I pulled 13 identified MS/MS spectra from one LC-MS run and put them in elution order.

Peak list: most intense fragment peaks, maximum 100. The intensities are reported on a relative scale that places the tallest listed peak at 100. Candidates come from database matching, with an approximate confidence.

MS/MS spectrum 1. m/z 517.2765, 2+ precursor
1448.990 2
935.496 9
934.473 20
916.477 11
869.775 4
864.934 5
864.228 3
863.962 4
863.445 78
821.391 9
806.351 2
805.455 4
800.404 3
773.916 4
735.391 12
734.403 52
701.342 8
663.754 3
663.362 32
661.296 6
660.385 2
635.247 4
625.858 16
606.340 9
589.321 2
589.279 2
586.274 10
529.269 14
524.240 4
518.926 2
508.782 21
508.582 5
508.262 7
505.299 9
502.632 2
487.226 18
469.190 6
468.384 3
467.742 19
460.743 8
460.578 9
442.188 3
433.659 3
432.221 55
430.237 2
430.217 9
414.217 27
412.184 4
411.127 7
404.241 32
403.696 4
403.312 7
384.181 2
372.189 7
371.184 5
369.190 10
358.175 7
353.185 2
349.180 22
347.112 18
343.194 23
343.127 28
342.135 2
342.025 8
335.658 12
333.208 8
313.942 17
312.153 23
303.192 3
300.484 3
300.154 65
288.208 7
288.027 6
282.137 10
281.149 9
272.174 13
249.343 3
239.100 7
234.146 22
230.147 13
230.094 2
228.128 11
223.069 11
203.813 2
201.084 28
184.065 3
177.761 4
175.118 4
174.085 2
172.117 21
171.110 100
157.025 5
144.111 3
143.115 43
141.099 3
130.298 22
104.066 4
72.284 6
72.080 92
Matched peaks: 234.146 is y2 | 333.208 is y3 | 404.241 is y4 | 505.299 is y5 | 606.340 is y6 | 663.362 is y7 | 734.403 is y8 | 863.445 is y9 | 432.221 is y9(2+) | 934.473 is y10 | 467.742 is y10(2+) | 171.110 is b2 | 300.154 is b3 | 371.184 is b4 | 529.269 is b6 | 701.342 is b8 | 800.404 is b9 | 589.321 is y6-NH3 | 916.477 is y10-H2O | 282.137 is b3-H2O | 353.185 is b4-H2O | 143.115 is a2 | 343.194 is a4 | 508.262 is prec-H2O(2+) | 201.084 is int. AE | 72.080 is immonium V
Top candidate: VAEAGTTAVSK, 0.90

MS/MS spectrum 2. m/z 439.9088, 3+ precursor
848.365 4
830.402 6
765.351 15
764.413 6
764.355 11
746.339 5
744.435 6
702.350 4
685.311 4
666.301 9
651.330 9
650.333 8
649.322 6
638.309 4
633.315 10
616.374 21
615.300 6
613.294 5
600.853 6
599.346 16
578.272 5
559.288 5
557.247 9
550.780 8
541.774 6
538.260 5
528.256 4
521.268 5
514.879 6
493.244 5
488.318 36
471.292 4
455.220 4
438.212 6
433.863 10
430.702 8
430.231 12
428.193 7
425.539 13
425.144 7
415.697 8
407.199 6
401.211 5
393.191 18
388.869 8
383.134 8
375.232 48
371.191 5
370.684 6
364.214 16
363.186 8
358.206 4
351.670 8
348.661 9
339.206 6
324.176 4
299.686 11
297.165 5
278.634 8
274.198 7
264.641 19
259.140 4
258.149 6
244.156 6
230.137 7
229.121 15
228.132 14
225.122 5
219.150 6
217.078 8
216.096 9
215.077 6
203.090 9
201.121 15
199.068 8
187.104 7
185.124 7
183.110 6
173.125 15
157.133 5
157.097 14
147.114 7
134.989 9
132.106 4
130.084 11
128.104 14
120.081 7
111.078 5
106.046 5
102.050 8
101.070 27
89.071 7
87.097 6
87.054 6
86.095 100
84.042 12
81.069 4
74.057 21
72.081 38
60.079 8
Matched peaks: 375.232 is y3 | 488.318 is y4 | 616.374 is y5 | 744.435 is y7 | 201.121 is b2 | 702.350 is b8 | 830.402 is b9 | 358.206 is y3-NH3 | 471.292 is y4-NH3 | 599.346 is y5-NH3 | 299.686 is y5-H2O(2+) | 364.214 is y7-NH3(2+) | 550.780 is y11-NH3(2+) | 183.110 is b2-H2O | 455.220 is b5-H2O | 557.247 is b6-NH3 | 613.294 is b7-H2O | 685.311 is b8-NH3 | 173.125 is a2 | 216.096 is int. GTG | 72.081 is immonium V | 86.095 is immonium L/I | 87.054 is immonium N | 101.070 is immonium Q | 87.097 is immonium L/I 13C
Top candidate: VTNTGTGAQLTVR, 0.90
Source protein: Wound-induced protein WIN2 (L484_024571, W9RI60); Position in protein: 139-151

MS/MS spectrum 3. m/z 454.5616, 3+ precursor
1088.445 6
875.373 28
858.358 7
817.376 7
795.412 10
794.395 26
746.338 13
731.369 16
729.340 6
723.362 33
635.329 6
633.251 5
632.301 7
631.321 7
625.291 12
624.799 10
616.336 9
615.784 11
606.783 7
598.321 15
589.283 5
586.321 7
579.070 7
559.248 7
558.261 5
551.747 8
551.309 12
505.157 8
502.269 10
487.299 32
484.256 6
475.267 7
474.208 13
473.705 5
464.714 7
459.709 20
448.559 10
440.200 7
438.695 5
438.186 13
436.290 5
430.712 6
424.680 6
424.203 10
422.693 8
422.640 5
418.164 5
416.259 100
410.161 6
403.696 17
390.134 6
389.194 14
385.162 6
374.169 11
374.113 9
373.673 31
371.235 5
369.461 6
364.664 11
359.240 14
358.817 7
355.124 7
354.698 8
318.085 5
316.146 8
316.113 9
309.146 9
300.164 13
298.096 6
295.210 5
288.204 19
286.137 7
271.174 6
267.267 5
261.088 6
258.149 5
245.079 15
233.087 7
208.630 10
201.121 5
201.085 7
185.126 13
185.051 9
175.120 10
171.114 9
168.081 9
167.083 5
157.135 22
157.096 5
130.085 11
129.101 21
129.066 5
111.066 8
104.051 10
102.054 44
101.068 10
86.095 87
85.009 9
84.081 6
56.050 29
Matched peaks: 175.120 is y1 | 288.204 is y2 | 359.240 is y3 | 416.259 is y4 | 208.630 is y4(2+) | 487.299 is y5 | 616.336 is y6 | 731.369 is y7 | 430.712 is y8(2+) | 374.169 is y10(3+) | 624.799 is y11(2+) | 371.235 is b3 | 502.269 is b4 | 631.321 is b5 | 746.338 is b6 | 373.673 is b6(2+) | 875.373 is b7 | 438.186 is b7(2+) | 473.705 is b8(2+) | 271.174 is y2-NH3 | 598.321 is y6-H2O | 300.164 is y6-NH3(2+) | 551.747 is y10-H2O(2+) | 615.784 is y11-H2O(2+) | 484.256 is b4-H2O | 364.664 is b6-H2O(2+) | 858.358 is b7-NH3 | 464.714 is b8-H2O(2+) | 448.559 is prec-H2O(3+) | 129.066 is int. AG | 201.085 is int. EA | 261.088 is int. EM | 316.113 is int. DEA | 390.134 is int. EME | 505.157 is int. EMED | 84.081 is immonium K-NH3 | 86.095 is immonium L/I | 102.054 is immonium E | 104.051 is immonium M
Top candidate: LKEMEDEAGALR, 0.99
Source protein: Polyadenylate-binding protein 2 (L484_017089, W9S1J9); Position in protein: 60-71

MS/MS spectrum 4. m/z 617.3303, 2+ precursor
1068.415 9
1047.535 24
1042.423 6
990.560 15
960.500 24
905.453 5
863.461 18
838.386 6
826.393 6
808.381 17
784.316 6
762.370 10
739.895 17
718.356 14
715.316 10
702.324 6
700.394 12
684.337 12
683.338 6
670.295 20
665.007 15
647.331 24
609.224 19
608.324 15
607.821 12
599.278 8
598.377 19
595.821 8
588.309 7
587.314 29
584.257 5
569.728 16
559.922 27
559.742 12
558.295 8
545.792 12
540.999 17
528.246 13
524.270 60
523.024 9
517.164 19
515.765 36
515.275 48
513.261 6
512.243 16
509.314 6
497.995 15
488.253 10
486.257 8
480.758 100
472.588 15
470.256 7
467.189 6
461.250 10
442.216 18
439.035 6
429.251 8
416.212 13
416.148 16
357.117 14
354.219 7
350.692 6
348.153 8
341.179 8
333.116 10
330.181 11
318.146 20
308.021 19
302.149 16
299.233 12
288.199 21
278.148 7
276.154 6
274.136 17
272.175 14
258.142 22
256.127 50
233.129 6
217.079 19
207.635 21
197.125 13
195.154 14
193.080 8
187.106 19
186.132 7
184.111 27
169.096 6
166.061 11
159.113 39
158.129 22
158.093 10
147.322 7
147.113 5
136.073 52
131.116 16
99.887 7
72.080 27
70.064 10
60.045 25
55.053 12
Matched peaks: 587.314 is y5 | 700.394 is y6 | 350.692 is y6(2+) | 863.461 is y7 | 960.500 is y8 | 480.758 is y8(2+) | 1047.535 is y9 | 524.270 is y9(2+) | 187.106 is b2 | 274.136 is b3 | 647.331 is b6 | 158.093 is y1-NH3 | 515.275 is y9-H2O(2+) | 515.765 is y9-NH3(2+) | 169.096 is b2-H2O | 256.127 is b3-H2O | 159.113 is a2 | 608.324 is prec-H2O(2+) | 348.153 is int. SPY | 60.045 is immonium S | 70.064 is immonium P | 72.080 is immonium V | 136.073 is immonium Y
Top candidate: VSSPYLPESVR, 0.98
Source protein: AD domain-containing protein (L484_027823, W9RCY8); Position in protein: 129-139

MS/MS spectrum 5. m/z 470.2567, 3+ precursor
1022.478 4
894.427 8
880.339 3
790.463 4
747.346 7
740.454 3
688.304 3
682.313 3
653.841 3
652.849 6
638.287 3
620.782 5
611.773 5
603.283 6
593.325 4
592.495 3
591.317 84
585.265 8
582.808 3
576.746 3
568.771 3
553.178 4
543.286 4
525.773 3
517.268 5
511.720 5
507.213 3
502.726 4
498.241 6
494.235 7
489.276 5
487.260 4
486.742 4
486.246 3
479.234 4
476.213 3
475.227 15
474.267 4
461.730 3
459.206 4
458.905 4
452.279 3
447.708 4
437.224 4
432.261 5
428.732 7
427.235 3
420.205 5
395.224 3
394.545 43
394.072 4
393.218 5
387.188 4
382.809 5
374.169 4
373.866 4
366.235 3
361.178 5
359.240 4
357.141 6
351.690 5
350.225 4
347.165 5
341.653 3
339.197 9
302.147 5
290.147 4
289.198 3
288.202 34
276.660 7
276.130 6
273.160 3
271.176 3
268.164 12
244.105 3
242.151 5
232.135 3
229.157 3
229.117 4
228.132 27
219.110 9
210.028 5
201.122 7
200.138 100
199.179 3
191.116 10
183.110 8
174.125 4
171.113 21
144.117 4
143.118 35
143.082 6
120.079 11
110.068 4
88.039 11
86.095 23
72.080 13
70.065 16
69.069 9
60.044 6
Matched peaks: 288.202 is y2 | 393.218 is y6(2+) | 428.732 is y7(2+) | 486.246 is y8(2+) | 591.317 is y10(2+) | 394.545 is y10(3+) | 228.132 is b2 | 271.176 is y2-NH3 | 582.808 is y10-NH3(2+) | 200.138 is a2 | 70.065 is immonium P | 86.095 is immonium L/I | 88.039 is immonium D
Top candidate: NLPLDARPEDLR, 0.90
Source protein: Serine/arginine-rich splicing factor 12 (L484_011280, W9RSB6); Position in protein: 55-66

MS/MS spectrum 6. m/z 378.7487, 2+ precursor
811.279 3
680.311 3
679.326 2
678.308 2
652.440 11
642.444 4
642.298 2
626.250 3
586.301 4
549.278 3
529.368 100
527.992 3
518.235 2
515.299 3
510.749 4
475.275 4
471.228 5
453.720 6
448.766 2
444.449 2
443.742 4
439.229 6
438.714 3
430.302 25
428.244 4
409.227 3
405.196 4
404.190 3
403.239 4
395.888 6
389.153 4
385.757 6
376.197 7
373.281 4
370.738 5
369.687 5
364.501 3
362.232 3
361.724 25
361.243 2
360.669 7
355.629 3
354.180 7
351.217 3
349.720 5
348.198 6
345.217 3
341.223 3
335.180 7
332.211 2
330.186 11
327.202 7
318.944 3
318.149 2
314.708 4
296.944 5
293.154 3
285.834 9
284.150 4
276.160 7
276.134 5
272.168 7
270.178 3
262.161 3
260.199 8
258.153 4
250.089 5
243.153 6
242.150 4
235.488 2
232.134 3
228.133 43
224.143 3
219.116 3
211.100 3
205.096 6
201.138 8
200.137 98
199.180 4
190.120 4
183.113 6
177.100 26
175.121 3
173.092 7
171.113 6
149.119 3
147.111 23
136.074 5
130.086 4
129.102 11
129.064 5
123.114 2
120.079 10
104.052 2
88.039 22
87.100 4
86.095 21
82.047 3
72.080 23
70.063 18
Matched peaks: 147.111 is y1 | 260.199 is y2 | 373.281 is y3 | 430.302 is y4 | 529.368 is y5 | 642.444 is y6 | 228.133 is b2 | 327.202 is b3 | 129.102 is y1-H2O | 130.086 is y1-NH3 | 200.137 is a2 | 171.113 is int. GI | 270.178 is int. IVG | 72.080 is immonium V | 86.095 is immonium L/I
Top candidate: NIVGILK, 0.90
Source protein: U6 snRNA-associated Sm-like protein LSm8 (LSM8, W9QJF6); Position in protein: 24-30

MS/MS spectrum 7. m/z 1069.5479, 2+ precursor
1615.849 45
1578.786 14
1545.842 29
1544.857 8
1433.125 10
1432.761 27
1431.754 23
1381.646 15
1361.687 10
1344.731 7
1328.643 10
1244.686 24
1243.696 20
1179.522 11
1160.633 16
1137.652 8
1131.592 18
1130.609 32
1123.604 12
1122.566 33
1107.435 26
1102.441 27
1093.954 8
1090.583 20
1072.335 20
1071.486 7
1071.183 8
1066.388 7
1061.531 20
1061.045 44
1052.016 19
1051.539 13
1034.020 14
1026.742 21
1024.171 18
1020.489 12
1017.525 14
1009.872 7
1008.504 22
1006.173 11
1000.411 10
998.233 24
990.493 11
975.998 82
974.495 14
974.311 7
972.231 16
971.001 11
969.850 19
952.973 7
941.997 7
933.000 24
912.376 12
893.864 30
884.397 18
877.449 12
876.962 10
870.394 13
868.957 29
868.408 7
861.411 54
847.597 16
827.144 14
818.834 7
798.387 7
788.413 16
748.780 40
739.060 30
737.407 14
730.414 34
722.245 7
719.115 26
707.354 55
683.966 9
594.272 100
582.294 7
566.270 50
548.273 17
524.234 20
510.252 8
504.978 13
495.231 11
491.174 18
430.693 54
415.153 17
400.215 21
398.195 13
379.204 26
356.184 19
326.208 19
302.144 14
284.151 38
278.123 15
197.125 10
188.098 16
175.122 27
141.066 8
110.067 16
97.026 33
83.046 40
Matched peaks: 175.122 is y1 | 730.414 is y7 | 1130.609 is y11 | 1243.696 is y12 | 1344.731 is y13 | 1431.754 is y14 | 1544.857 is y15 | 1615.849 is y16 | 876.962 is y17(2+) | 1034.020 is y20(2+) | 594.272 is b6 | 707.354 is b7 | 1008.504 is b10 | 1122.566 is b11 | 1578.786 is b16 | 933.000 is y18-NH3(2+) | 990.493 is b10-H2O | 566.270 is a6 | 1061.045 is prec-NH3(2+) | 1432.761 is y14 13C
Top candidate: ANAEHALSTLNGTQLGGQSIR, 0.99
Source protein: Polyadenylate-binding protein RBP45 (L484_017833, W9QQ20); Position in protein: 320-340

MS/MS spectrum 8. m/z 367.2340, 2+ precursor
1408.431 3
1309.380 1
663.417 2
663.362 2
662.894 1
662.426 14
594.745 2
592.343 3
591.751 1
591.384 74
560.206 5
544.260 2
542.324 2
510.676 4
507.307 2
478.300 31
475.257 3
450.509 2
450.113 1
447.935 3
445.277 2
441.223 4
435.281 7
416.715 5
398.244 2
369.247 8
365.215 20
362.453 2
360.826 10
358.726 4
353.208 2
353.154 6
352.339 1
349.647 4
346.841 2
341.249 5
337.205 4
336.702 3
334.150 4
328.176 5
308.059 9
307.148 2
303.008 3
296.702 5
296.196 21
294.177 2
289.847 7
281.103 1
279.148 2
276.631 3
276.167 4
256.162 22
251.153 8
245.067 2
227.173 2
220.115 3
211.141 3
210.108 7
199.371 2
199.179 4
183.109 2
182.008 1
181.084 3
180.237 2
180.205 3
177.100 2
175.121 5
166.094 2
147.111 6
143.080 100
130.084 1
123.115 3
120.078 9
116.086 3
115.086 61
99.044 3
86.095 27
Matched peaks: 147.111 is y1 | 294.177 is y2 | 365.215 is y3 | 478.300 is y4 | 591.384 is y5 | 296.196 is y5(2+) | 662.426 is y6 | 143.080 is b2 | 256.162 is b3 | 369.247 is b4 | 130.084 is y1-NH3 | 276.167 is y2-H2O | 115.086 is a2 | 358.726 is prec-NH3(2+) | 199.179 is int. LL-CO | 227.173 is int. LL | 445.277 is int. LLAF | 86.095 is immonium L/I | 120.078 is immonium F
Top candidate: AALLAFK, 0.99

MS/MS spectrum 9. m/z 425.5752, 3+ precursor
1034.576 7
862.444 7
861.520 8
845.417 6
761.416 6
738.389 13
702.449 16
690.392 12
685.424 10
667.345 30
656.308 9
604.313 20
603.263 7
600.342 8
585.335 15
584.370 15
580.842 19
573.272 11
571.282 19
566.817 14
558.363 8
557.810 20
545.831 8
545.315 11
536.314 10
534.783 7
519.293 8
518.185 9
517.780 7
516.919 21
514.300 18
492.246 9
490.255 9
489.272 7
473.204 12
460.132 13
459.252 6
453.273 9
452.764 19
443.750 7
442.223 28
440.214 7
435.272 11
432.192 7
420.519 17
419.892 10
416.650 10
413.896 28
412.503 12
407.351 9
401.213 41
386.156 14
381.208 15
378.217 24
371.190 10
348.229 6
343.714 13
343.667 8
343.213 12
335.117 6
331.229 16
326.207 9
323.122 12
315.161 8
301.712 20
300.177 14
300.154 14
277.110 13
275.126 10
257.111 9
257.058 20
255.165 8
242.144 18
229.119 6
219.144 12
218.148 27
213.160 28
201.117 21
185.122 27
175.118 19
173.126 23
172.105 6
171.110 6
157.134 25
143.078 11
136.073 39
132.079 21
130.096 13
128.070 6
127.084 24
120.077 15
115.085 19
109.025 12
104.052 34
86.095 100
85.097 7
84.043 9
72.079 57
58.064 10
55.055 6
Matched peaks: 175.118 is y1 | 401.213 is y3 | 514.300 is y4 | 585.335 is y5 | 862.444 is y7 | 213.160 is b2 | 690.392 is b6 | 761.416 is b7 | 845.417 is y7-NH3 | 419.892 is prec-NH3(3+) | 72.079 is immonium V | 86.095 is immonium L/I | 136.073 is immonium Y
Top candidate: VLTVNYALPER, 0.99
Source protein: Peptidyl-prolyl cis-trans isomerase E (L484_026449, W9RAJ7); Position in protein: 80-90

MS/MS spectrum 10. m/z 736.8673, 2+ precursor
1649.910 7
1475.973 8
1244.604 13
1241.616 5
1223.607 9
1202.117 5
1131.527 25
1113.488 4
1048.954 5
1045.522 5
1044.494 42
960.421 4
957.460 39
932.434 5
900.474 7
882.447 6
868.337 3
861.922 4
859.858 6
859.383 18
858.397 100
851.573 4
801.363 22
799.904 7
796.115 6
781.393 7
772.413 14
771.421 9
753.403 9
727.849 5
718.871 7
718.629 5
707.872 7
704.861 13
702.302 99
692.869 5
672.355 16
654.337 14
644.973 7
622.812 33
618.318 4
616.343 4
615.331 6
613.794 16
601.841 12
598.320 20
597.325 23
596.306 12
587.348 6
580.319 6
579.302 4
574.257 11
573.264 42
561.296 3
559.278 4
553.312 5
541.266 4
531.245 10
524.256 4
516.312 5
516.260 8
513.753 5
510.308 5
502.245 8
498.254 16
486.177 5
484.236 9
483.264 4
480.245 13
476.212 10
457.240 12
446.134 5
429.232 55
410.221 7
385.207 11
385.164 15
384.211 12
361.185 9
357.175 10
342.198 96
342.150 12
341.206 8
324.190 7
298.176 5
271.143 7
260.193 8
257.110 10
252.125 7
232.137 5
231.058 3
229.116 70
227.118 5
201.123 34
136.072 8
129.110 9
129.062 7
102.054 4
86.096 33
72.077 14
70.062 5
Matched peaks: 232.137 is y2 | 361.185 is y3 | 476.212 is y4 | 573.264 is y5 | 702.302 is y6 | 801.363 is y7 | 858.397 is y8 | 957.460 is y9 | 1044.494 is y10 | 1131.527 is y11 | 1244.604 is y12 | 622.812 is y12(2+) | 229.116 is b2 | 342.198 is b3 | 429.232 is b4 | 516.260 is b5 | 615.331 is b6 | 672.355 is b7 | 771.421 is b8 | 900.474 is b9 | 513.753 is y10-H2O(2+) | 613.794 is y12-H2O(2+) | 324.190 is b3-H2O | 498.254 is b5-H2O | 597.325 is b6-H2O | 654.337 is b7-H2O | 753.403 is b8-H2O | 882.447 is b9-H2O | 201.123 is a2 | 727.849 is prec-H2O(2+) | 385.207 is int. VGVE | 86.096 is immonium L/I | 102.054 is immonium E
Top candidate: DILSSVGVEPDEGR, 0.99
Source protein: 60S acidic ribosomal protein P2B (L484_009000, W9QTA2); Position in protein: 25-38

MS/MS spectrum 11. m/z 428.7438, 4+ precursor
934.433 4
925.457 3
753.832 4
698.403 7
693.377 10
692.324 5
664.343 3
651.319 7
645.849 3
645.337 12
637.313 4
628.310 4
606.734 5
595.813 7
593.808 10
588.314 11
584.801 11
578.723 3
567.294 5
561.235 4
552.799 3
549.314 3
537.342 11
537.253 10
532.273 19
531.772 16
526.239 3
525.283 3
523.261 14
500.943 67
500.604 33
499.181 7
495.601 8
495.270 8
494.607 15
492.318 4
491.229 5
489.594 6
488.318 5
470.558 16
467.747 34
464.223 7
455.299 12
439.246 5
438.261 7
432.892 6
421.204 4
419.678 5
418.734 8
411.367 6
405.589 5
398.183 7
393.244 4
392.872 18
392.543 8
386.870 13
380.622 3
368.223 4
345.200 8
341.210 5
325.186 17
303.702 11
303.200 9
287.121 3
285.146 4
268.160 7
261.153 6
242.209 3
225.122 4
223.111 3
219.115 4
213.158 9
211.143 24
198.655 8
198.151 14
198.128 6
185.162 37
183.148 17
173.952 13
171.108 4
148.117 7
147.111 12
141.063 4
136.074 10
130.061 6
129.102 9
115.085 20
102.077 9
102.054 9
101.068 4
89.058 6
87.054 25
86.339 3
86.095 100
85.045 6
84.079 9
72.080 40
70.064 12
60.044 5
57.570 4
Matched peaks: 147.111 is y1 | 567.294 is y4 | 664.343 is y5 | 467.747 is y7(2+) | 531.772 is y8(2+) | 588.314 is y9(2+) | 392.543 is y9(3+) | 645.337 is y10(2+) | 500.604 is y12(3+) | 213.158 is b2 | 537.342 is b5 | 129.102 is y1-H2O | 523.261 is y8-NH3(2+) | 693.377 is b12-NH3(2+) | 185.162 is a2 | 325.186 is int. PIN | 70.064 is immonium P | 72.080 is immonium V | 84.079 is immonium K-NH3 | 86.095 is immonium L/I | 87.054 is immonium N | 136.074 is immonium Y | 532.273 is y8(2+) 13C
Top candidate: LVPINLQNRPAWYK, 0.90
Source protein: glutathione transferase (L484_005714, W9QWL1); Position in protein: 58-71

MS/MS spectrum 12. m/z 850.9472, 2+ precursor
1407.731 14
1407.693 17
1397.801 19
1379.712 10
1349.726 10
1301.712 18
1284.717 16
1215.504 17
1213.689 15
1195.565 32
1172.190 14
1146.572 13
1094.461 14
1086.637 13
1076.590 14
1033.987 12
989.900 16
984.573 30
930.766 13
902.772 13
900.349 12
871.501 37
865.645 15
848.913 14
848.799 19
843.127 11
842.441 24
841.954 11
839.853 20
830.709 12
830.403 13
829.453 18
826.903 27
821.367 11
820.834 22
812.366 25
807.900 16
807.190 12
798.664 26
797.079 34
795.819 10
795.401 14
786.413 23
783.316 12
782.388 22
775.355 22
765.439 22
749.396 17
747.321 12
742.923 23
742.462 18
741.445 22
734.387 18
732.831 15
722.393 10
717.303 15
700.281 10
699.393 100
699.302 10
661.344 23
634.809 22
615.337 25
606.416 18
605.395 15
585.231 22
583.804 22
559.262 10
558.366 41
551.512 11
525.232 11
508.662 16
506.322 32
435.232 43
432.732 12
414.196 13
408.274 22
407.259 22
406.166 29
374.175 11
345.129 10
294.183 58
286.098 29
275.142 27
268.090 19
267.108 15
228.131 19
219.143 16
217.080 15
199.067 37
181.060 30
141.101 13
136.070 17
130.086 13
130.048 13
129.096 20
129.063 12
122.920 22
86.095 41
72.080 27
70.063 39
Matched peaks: 294.183 is y2 | 407.259 is y3 | 605.395 is y5 | 742.462 is y6 | 871.501 is y7 | 984.573 is y8 | 1213.689 is y10 | 1397.801 is y12 | 699.393 is y12(2+) | 742.923 is y13(2+) | 786.413 is y14(2+) | 130.048 is b1 | 217.080 is b2 | 717.303 is b7 | 830.403 is b8 | 1195.565 is b11 | 1407.693 is b13 | 130.086 is y1-NH3 | 734.387 is y13-NH3(2+) | 286.098 is b3-H2O | 699.302 is b7-H2O | 700.281 is b7-NH3 | 812.366 is b8-H2O | 1379.712 is a13 | 841.954 is prec-H2O(2+) | 842.441 is prec-NH3(2+) | 414.196 is int. PSQT | 70.063 is immonium P | 72.080 is immonium V | 86.095 is immonium L/I
Top candidate: (+42.01)-SSSPSQTIEHVVLFK, 0.99
Source protein: Stress-response A/B barrel domain-containing protein (L484_027359, W9QUV7); Position in protein: 2-16

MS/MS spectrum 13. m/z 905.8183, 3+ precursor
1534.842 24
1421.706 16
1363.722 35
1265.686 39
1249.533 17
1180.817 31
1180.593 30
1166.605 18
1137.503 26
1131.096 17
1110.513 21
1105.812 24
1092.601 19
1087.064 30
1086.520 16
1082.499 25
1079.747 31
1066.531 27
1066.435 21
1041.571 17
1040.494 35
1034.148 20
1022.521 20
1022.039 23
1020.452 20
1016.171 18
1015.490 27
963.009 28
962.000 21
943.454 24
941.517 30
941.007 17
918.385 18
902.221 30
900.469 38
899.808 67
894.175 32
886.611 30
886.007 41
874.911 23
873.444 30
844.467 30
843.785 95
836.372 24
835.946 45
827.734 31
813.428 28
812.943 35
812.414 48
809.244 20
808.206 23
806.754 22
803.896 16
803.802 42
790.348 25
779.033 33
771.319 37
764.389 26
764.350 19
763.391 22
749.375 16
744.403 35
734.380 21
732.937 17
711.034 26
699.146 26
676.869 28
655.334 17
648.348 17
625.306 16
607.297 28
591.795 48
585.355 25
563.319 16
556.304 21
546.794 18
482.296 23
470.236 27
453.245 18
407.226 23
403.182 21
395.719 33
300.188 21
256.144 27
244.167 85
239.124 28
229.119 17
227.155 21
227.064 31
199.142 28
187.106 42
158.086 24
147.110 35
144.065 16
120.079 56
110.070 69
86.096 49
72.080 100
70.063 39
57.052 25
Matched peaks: 244.167 is y2 | 585.355 is y5 | 1092.601 is y9 | 1363.722 is y12 | 835.946 is y15(2+) | 941.007 is y17(2+) | 187.106 is b2 | 470.236 is b4 | 607.297 is b5 | 591.795 is b10(2+) | 648.348 is b11(2+) | 676.869 is b12(2+) | 734.380 is b13(2+) | 812.414 is b15(2+) | 899.808 is prec-H2O(3+) | 70.063 is immonium P | 72.080 is immonium V | 86.096 is immonium L/I | 110.070 is immonium H | 120.079 is immonium F | 941.517 is y17(2+) 13C
Top candidate: VSPWHDIPLHLGDGVFNFVVEIPK, 0.99
Source protein: inorganic diphosphatase (L484_010420, W9QRG5); Position in protein: 83-106

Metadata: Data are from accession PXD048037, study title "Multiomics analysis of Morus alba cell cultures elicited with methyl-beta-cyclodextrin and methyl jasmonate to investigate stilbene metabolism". The sample material stems from Morus alba. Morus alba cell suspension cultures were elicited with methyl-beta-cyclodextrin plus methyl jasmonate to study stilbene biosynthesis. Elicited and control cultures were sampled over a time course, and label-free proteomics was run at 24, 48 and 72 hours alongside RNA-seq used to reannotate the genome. Recorded for this sample: material: suspension culture cells; extract: total protein, phenol extraction, tryptic digest. Digest: trypsin. Tandem mass spectra were obtained on 6550 iFunnel Q-TOF LC/MS by means of CID fragmentation.